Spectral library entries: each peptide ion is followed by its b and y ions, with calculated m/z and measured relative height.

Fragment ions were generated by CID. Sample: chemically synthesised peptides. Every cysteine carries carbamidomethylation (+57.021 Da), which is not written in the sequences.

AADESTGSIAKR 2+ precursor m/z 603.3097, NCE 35
175.12 7 y1
258.11 14 b3
303.21 7 y2
316.20 7 y6 2+
366.72 5 y7 2+
374.25 32 y3
387.15 11 b4
410.24 18 y8 2+
474.18 11 b5
474.76 92 y9 2+
487.34 22 y4
516.25 10 b11 2+
532.27 100 y10 2+
567.79 41 y11 2+
574.37 55 y5
575.23 29 b6
631.39 84 y6
632.25 27 b7
719.28 6 b8
732.44 77 y7
819.47 97 y8
832.37 6 b9
903.41 3 b10
948.51 13 y9
1031.50 5 b11
1063.54 19 y10

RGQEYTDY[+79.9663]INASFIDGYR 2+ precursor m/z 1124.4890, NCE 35
338.18 3 y2
342.19 1 b3
395.20 83 y3
471.23 17 b4
510.23 10 y4
578.29 2 y10 2+
603.74 2 b9 2+
623.31 8 y5
634.29 11 b5
696.29 4 b11 2+
699.81 6 y11 2+
735.34 10 b6
770.38 12 y6
850.37 100 b7
857.42 25 y7
869.88 2 b14 2+
889.38 2 y14 2+
928.45 13 y8
953.90 2 y15 2+
1017.93 7 y16 2+
1037.43 3 b17 2+
1042.50 11 y9
1046.44 7 y17 2+
1093.40 29 b8
1155.58 13 y10
1206.48 14 b9
1320.53 8 b10
1391.56 14 b11
1398.61 74 y11
1478.59 4 b12
1513.64 9 y12
1614.68 9 y13
1625.66 5 b13
1738.75 13 b14
1777.75 8 y14
1853.77 72 b15
1910.80 1 b16

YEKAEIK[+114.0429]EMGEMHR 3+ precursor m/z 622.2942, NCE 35
293.11 12 b2
312.18 7 y2
315.14 4 y5 2+
380.67 8 y6 2+
421.21 3 b3
443.22 25 y3
445.19 4 y7 2+
488.76 7 b7 2+
492.25 9 b4
553.28 10 b8 2+
566.26 50 y8 2+
572.26 22 y4
629.28 41 y5
647.31 3 b10 2+
687.32 10 y10 2+
711.83 6 b11 2+
722.84 44 y11 2+
734.37 22 b6
760.32 35 y6
777.35 12 b12 2+
786.88 100 y12 2+
845.88 13 b13 2+
851.41 11 y13 2+
889.37 27 y7
976.51 4 b7
1105.55 6 b8
1131.50 1 y8

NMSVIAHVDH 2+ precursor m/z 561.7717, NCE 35
246.09 33 b2
271.10 8 y2
289.64 1 y5 2+
333.12 10 b3
346.18 5 y6 2+
370.17 13 y3
377.19 7 b7 2+
395.71 4 y7 2+
426.72 6 b8 2+
432.19 21 b4
439.23 39 y8 2+
484.24 7 b9 2+
504.75 33 y9 2+
507.23 37 y4
545.28 92 b5
578.27 55 y5
616.31 15 b6
691.35 100 y6
753.37 13 b7
790.42 48 y7
852.44 11 b8
877.45 94 y8
967.47 39 b9

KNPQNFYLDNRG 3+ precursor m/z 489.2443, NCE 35
243.15 2 b2
287.65 19 y5 2+
291.65 2 b5 2+
346.18 9 y3
365.19 29 b6 2+
369.18 21 y6 2+
442.72 6 y7 2+
446.72 50 b7 2+
461.21 67 y4
468.26 5 b4
499.74 2 y8 2+
503.26 23 b8 2+
560.77 8 b9 2+
574.29 100 y5
582.30 14 b5
612.29 11 y10 2+
669.32 5 y11 2+
695.85 3 b11 2+
729.37 32 b6
737.36 50 y6
892.43 12 b7

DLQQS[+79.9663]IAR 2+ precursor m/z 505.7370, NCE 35
175.12 18 y1
229.12 23 b2
246.16 30 y2
263.62 4 y4 2+
357.18 17 b3
359.24 9 y3
391.68 100 y6 2+
448.22 32 y7 2+
485.24 14 b4
526.24 27 y4
652.23 1 b5
654.30 32 y5
765.32 22 b6
782.36 11 y6
836.35 8 b7

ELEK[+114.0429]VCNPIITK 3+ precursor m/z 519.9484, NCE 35
181.13 2 y3 2+
243.13 8 b2
248.16 20 y2
286.19 37 y5 2+
343.22 25 y6 2+
357.20 9 b5 2+
361.24 26 y3
372.18 7 b3
423.23 78 y7 2+
437.21 6 b6 2+
472.77 88 y8 2+
474.33 31 y4
494.23 21 b7 2+
542.76 2 b8 2+
571.38 87 y5
593.83 39 y9 2+
599.30 6 b9 2+
614.31 8 b4
655.84 6 b10 2+
658.36 47 y10 2+
685.42 100 y6
706.37 7 b11 2+
713.38 12 b5
714.90 8 y11 2+
845.45 38 y7